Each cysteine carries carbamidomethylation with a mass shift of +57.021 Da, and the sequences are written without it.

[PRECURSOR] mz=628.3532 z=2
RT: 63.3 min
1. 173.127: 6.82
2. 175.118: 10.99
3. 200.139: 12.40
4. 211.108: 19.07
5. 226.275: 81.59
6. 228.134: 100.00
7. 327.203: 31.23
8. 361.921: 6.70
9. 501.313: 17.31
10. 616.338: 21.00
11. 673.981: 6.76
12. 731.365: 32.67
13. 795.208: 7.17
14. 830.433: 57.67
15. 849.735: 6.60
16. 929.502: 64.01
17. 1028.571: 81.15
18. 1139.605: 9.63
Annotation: 175.118 [y1], 501.313 [y5], 616.338 [y6], 731.365 [y7], 830.433 [y8], 929.502 [y9], 1028.571 [y10], 228.134 [b2], 327.203 [b3], 1139.605 [y11-NH3], 211.108 [b2-NH3], 200.139 [a2]
Call: VQVVVDDAALAR (prob. 99%)
Modifications: none
Molecular formula: C54H94N16O18
Matched intensity: 80%
Bond coverage: 7 of 11
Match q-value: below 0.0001
Protein match: ABC transporter, multidrug resistance associated protein (CHLRE_02g097800v5, A0A2K3E226)
Protein positions: 1044-1055

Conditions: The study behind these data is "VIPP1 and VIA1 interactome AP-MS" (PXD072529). The study covers Synechocystis sp. PCC 6803 and Chlamydomonas reinhardtii. The study identifies interaction partners of the chloroplast protein VIA1 and the thylakoid remodelling factor VIPP1, using FLAG and anti-VIPP1 co-immunoprecipitation with mass spectrometry in Chlamydomonas reinhardtii under standard and high light, in wild type and via1 backgrounds, with bead-only or untagged controls. A FLAG IP of a tagged VIA1 ortholog in Synechocystis sp. PCC 6803 tests conservation. Sample conditions: extract: co-immunoprecipitation eluate, in-gel trypsin digest. Digestion: trypsin. The data were collected using HCD fragmentation.